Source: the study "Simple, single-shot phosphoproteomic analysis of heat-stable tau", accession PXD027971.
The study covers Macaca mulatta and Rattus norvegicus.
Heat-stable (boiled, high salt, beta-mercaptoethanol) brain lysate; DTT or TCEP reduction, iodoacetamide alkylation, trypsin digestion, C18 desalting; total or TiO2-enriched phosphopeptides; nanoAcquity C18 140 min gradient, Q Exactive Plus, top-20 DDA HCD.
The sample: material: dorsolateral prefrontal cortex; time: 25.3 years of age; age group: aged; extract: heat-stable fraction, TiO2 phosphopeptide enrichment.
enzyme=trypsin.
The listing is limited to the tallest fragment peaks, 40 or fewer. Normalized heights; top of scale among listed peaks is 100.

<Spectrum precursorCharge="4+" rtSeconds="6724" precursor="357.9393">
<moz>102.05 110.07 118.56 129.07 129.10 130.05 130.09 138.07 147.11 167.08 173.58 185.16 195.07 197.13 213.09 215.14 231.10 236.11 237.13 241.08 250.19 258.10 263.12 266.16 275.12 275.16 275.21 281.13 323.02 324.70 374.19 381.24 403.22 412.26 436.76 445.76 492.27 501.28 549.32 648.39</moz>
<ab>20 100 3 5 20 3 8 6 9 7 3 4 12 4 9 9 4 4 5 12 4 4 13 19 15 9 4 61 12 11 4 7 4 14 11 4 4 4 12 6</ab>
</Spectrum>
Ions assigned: y1 +K (147.11) | y3 +KH (412.26) | y4 +H (549.32) | y4^2+ (275.16) | y5 +V (648.39) | y5^2+ (324.70) | y1-H2O (129.10) | y1-NH3 (130.09) | y2-H2O (266.16) | internal HKH (403.22) | Imm-E (102.05) | Imm-H (110.07)
Possible sequences:
1. TNEDHLAVHKHK 80%
Neutral mass: 1427.728 Da